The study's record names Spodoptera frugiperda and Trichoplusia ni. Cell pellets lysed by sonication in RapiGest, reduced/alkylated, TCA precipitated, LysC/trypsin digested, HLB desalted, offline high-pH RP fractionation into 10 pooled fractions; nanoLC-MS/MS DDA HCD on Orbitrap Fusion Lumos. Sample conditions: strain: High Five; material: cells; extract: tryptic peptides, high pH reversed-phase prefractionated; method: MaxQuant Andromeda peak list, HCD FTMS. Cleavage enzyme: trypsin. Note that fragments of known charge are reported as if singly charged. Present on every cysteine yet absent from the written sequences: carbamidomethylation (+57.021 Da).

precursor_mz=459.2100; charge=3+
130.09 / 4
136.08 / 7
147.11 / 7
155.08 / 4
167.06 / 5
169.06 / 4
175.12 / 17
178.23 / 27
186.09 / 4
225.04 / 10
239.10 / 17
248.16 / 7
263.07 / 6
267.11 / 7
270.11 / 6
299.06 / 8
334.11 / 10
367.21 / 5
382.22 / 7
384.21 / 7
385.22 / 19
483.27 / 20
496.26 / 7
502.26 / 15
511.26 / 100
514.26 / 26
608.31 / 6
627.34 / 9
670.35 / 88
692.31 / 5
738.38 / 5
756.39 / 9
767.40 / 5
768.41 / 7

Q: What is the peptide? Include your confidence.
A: M[Oxidation]DATANELEHTK
Conf.: 99%

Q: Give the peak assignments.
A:
- 514.26: y4
- 385.22: y3
- 334.11: b3
- 756.39: y6
- 627.34: y5
- 496.26: y4-H2O
- 248.16: y2
- 147.11: y1
- 270.11: b3-CH4SO
- 263.07: b2
- 738.38: y6-H2O
- 367.21: y3-H2O
- 130.09: y1-NH3

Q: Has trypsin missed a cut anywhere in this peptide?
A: None were missed.

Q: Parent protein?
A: Protein disulfide-isomerase (SFRICE_018487, A0A2H1VU96, Spodoptera frugiperda), residues 423 to 434 (other genes whose proteins hold it: 2).